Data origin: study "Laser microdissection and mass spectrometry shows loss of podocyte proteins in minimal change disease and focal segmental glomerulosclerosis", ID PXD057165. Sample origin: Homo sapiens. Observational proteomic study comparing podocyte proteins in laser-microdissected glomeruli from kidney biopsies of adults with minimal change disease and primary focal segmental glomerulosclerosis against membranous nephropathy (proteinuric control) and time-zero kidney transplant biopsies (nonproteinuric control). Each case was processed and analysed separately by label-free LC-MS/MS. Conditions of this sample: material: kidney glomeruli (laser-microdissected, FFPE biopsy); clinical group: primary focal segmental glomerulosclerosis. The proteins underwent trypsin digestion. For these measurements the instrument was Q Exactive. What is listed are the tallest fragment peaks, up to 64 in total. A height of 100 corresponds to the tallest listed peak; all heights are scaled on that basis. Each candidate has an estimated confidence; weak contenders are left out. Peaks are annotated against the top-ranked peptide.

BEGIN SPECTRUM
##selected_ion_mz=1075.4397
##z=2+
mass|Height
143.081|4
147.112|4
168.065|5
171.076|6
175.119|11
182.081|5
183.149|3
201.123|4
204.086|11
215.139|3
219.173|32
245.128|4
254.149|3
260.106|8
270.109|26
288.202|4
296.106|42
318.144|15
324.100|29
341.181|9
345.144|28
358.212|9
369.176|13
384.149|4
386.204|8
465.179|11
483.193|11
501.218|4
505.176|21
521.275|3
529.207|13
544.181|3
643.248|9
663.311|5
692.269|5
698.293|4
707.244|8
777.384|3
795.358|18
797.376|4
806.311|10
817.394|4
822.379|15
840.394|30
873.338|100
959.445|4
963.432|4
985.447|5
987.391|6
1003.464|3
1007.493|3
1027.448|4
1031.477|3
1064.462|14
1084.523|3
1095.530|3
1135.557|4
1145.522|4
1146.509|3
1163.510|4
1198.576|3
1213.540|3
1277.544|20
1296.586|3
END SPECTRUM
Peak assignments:
182.081  y1+
345.144  y2+
505.176  y3+
873.338  y7+
987.391  y8+
483.193  b4+
840.394  b7+
1003.464  b8+
1163.510  b9+
1277.544  b10+
318.144  b3-H2O+
465.179  b4-H2O+
663.311  b6-CH4SO+
822.379  b7-H2O+
985.447  b8-H2O+
1213.540  b10-CH4SO+
245.128  internal-PF
260.106  internal-VC[Carbamidomethyl]
270.109  internal-PGD
296.106  internal-YC[Carbamidomethyl]-CO
324.100  internal-YC[Carbamidomethyl]
358.212  internal-PFL
369.176  internal-PGDV
384.149  internal-NPGD
521.275  internal-PFLY
529.207  internal-PGDVC[Carbamidomethyl]
692.269  internal-PGDVC[Carbamidomethyl]Y
Sequence: FSTM[Oxidation]PFLYC[Carbamidomethyl]NPGDVC[Carbamidomethyl]YY
Assignment confidence: very strong, 99%
Modifications: oxidation on M4, carbamidomethylation on C9 and carbamidomethylation on C15
Calculated monoisotopic mass: 2148.8631 Da
Matched intensity: 66%
Measured neutral mass: 2148.865 Da
Stretches of unproven order: F1-M4, P5-L7, P11-V14